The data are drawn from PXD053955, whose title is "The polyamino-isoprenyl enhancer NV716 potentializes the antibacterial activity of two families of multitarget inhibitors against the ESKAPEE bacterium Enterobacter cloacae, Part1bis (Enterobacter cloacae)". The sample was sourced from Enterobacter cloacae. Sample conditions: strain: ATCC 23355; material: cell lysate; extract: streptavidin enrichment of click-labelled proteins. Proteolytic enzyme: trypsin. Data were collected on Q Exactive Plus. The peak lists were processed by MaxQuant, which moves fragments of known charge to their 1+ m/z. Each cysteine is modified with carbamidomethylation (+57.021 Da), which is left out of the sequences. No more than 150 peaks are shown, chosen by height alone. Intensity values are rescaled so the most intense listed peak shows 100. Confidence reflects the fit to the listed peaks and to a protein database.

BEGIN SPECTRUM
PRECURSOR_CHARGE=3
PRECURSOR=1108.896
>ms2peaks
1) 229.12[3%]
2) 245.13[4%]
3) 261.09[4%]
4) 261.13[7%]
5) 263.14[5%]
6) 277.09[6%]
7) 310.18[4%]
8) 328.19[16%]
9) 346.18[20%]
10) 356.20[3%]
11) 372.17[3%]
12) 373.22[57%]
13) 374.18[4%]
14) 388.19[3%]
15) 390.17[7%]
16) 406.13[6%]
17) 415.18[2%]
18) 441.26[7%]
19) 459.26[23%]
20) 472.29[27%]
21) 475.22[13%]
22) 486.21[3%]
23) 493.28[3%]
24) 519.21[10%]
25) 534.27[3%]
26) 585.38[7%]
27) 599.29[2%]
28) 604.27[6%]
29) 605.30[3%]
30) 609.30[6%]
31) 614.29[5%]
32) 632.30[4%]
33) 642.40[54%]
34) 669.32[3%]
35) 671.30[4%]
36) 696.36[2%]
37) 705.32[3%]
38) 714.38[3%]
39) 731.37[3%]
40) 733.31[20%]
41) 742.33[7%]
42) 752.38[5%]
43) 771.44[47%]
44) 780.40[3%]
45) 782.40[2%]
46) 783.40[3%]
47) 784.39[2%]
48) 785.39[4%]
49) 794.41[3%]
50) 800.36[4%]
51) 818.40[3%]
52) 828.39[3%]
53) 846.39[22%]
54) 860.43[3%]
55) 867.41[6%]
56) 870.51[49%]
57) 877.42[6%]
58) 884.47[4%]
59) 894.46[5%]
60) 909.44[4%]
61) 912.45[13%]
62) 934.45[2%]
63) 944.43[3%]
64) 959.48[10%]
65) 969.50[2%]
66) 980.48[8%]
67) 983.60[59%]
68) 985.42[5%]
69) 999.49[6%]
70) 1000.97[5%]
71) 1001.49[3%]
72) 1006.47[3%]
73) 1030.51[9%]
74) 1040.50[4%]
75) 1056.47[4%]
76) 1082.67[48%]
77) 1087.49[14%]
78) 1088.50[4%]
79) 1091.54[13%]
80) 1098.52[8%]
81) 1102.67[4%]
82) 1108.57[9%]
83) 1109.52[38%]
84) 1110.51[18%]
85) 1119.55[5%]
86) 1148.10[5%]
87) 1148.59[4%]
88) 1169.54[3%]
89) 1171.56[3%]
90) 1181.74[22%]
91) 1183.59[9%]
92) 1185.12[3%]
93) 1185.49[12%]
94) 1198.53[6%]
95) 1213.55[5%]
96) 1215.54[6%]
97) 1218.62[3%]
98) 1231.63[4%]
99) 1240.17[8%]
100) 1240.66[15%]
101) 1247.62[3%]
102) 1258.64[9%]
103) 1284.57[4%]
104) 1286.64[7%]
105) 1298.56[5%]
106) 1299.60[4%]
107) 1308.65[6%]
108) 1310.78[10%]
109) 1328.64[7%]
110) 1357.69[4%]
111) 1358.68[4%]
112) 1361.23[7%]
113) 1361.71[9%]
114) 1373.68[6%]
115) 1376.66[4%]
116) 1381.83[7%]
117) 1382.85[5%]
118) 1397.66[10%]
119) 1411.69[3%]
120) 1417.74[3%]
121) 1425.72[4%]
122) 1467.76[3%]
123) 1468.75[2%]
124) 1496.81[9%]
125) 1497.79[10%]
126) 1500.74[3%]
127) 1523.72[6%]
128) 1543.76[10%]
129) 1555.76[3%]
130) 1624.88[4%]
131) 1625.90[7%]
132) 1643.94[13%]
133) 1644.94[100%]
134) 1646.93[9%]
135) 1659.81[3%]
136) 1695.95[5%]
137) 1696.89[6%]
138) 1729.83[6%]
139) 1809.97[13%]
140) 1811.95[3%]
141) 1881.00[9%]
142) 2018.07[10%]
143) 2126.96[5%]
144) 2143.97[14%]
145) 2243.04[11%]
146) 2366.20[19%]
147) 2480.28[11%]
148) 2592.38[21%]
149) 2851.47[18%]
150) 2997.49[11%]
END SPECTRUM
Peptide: DVLM[Oxidation]EEIIANYHANAQDAEVVLVEGLVPTR
Posterior probability: 0.99
Other possibilities: none found
Elemental formula: C145H234N38O49S; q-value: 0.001; Precursor neutral mass: 3323.666 Da
Annotation: int. EV 229.12, int. LM[Oxidation] 261.13, int. M[Oxidation]E 277.09, b3-H2O 310.18, b3 328.19, y3-NH3 356.20, y3 373.22, int. LM[Oxidation]E 390.17, int. M[Oxidation]EE 406.13, int. DAEV 415.18, y4 472.29, b4 475.22, int. ANYH 486.21, int. LM[Oxidation]EE 519.21, y5 585.38, b5 604.27, y6 642.40, b6-CH4SO 669.32, a6 705.32, b6 733.31, y7 771.44, b7-CH4SO 782.40, a7 818.40, b7-H2O 828.39, b7 846.39, y8 870.51, b8 959.48, y9 983.60, b9 1030.51, y10 1082.67, y21++ 1148.10, b21++ 1171.56, y11 1181.74, y22++ 1183.59, y23-NH3++ 1231.63, y23++ 1240.17, y12 1310.78, y25++ 1361.23, y13 1381.83, y26++ 1425.72, b27-H2O++ 1467.76, y14 1496.81, y15 1624.88, y16 1695.95, y17 1809.97, y18 1881.00, y19 2018.07, b19-NH3 2126.96, b19 2143.97, b20 2243.04, y22 2366.20, y24 2592.38, y27 2997.49